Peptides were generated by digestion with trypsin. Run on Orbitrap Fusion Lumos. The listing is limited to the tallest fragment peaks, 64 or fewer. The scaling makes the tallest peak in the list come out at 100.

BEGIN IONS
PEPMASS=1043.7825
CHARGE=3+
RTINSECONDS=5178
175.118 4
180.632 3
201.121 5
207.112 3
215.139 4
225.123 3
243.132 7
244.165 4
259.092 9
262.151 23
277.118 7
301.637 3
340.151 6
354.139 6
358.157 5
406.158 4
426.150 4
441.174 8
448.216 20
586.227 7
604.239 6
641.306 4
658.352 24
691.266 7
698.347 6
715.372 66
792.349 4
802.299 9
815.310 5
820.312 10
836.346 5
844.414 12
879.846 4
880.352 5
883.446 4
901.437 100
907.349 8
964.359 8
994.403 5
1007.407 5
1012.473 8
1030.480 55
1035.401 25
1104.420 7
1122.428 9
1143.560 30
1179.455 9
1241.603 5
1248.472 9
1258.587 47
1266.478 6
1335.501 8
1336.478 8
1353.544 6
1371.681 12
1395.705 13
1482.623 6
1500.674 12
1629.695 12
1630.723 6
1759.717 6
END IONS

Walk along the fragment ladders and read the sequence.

For the precursor at m/z 1043.7825 in charge state 3+, the neutral mass is 3128.326 Da.

The y ladder begins at 19.018 (water plus a proton) and is read from the C-terminus:
y1 175.118: +156.100 = R
y2 262.151: +87.033 = S
y(n) 448.216: +186.065 = a gap that may be W, or A + D, or E + G (this step gives no order)
y(n) 658.352: +210.136 = a gap that may be L/I + P (this step gives no order)
y(n) 715.372: +57.020 = G
y(n) 844.414: +129.042 = E
y(n) 901.437: +57.023 = G
y(n) 1030.480: +129.043 = E
y(n) 1143.560: +113.080 = L/I
y(n) 1258.587: +115.027 = D
y(n) 1371.681: +113.094 = L/I
How far from the last y ion to MH+? 1757.65 = an unresolved gap

With a proton (1.007) as the starting point, the b ladder from the N-terminus reads:
b(n) 354.139: +353.132 = an unresolved gap
b(n) 441.174: +87.035 = S
b(n) 604.239: +163.065 = Y
b(n) 691.266: +87.027 = S
b(n) 820.312: +129.046 = E
b(n) 907.349: +87.037 = S
b(n) 964.359: +57.010 = G
b(n) 1035.401: +71.042 = A
b(n) 1122.428: +87.027 = S
b(n) 1179.455: +57.027 = G
b(n) 1266.478: +87.023 = S

b 1266.478 plus y 1371.681 differs from the neutral mass plus two protons by 492.18 = an unresolved gap

Partial sequence: <353.132>SYSESGASGS<492.18>LDLEGEG<210.136><186.065>SR. L is written for L/I.

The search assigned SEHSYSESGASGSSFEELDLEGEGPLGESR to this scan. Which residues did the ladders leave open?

353.132 = SEH (calculated 353.134)
492.18 = SFEE (calculated 492.186)
210.136 = PL (calculated 210.137)
186.065 = GE (calculated 186.064)
Calculated mass 3128.333 Da; observed 3128.326 Da.

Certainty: 99%
Labelled peaks: 175.118 y1, 215.139 EL-CO internal, 225.123 EL-H2O internal, 243.132 EL internal, 259.092 EE internal, 262.151 y2, 277.118 FE internal, 354.139 b3, 406.158 FEE internal, 441.174 b4, 448.216 y4, 586.227 b5-H2O, 604.239 b5, 658.352 y6, 691.266 b6, 698.347 y7-NH3, 715.372 y7, 802.299 b7-H2O, 815.310 b16 2+, 820.312 b7, 844.414 y8, 879.846 b17 2+, 880.352 b17 2+ isotope, 901.437 y9, 907.349 b8, 964.359 b9, 1007.407 a10, 1012.473 y10-H2O, 1030.480 y10, 1035.401 b10, 1104.420 b11-H2O, 1122.428 b11, 1143.560 y11, 1179.455 b12, 1248.472 b13-H2O, 1258.587 y12, 1266.478 b13, 1335.501 b14-H2O, 1371.681 y13